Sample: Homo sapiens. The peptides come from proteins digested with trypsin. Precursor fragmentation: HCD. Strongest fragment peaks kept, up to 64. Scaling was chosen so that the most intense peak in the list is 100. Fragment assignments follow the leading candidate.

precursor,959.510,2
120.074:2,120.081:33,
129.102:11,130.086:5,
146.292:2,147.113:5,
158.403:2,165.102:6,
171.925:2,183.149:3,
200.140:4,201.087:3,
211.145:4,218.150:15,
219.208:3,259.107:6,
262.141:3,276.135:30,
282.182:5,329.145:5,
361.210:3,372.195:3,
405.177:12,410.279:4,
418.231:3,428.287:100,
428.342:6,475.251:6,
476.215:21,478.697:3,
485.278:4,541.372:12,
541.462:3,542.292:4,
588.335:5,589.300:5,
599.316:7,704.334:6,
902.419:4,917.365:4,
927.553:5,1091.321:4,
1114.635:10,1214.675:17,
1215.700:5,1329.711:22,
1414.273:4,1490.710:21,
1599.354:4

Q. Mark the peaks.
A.
  147.113 y1
  218.150 y2
  428.287 y4
  541.372 y5
  927.553 y8
  1214.675 y10
  1329.711 y11
  276.135 b2
  405.177 b3
  476.215 b4
  589.300 b5
  1490.710 b12
  129.102 y1-H2O
  130.086 y1-NH3
  200.140 y2-H2O
  410.279 y4-H2O
  259.107 b2-NH3
  183.149 IP-CO internal
  201.087 Q[+0.9840]A internal
  211.145 IP internal
  282.182 PLA internal
  329.145 QQ[+0.9840]A internal
  120.081 immonium F

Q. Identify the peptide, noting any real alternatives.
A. FQQ[+0.9840]AIDTWEEKIPLAK
Match confidence: 90%

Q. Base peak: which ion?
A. m/z 428.287 is identified as y4, representing the last 4 residues (PLAK), charge 1+.

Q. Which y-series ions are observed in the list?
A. y1, y2, y4, y5, y8, y10 and y11.